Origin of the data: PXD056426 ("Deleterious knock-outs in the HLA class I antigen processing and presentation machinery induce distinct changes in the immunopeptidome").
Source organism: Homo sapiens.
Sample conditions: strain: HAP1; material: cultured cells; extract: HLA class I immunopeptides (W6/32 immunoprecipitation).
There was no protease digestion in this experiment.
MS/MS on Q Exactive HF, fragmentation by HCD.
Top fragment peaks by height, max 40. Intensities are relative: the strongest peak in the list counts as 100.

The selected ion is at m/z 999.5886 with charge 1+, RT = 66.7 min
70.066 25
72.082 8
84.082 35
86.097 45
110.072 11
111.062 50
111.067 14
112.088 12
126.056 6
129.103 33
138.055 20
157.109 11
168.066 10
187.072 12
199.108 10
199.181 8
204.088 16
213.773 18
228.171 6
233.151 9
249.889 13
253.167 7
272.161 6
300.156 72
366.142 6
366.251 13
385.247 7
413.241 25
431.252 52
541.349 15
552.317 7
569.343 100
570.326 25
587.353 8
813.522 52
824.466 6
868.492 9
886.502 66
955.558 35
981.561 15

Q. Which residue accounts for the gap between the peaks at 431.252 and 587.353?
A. Difference 156.101, in line with arginine (R) (residue mass 156.101).

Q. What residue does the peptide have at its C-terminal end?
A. Leucine or isoleucine, symbol L/I.

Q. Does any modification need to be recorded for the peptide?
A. No, none.

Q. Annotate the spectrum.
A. y2 +TL at 233.151; y4 +PT at 431.252; y5 +R at 587.353; y7 +LI at 813.522; b2 +GE at 187.072; b3 +L at 300.156; b4 +I at 413.241; b5 +R at 569.343; b8 +PTT at 868.492; y5-NH3 at 570.326; b5-NH3 at 552.317; a3 at 272.161; a4 at 385.247; a5 at 541.349; int PT at 199.108; P immonium at 70.066; L/I immonium at 86.097; R-NH3 immonium at 112.088

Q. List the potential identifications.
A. GELIRPTTL
Est. probability: 0.99

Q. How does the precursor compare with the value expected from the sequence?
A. Against the calculated m/z of 999.5833, the error is +5.3 ppm.

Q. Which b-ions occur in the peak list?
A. b2, b3, b4, b5 and b8.

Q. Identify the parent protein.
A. E3 SUMO-protein ligase PIAS3 (PIAS3, Q9Y6X2), residues 139 to 147.

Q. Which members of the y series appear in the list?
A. y2, y4, y5 and y7.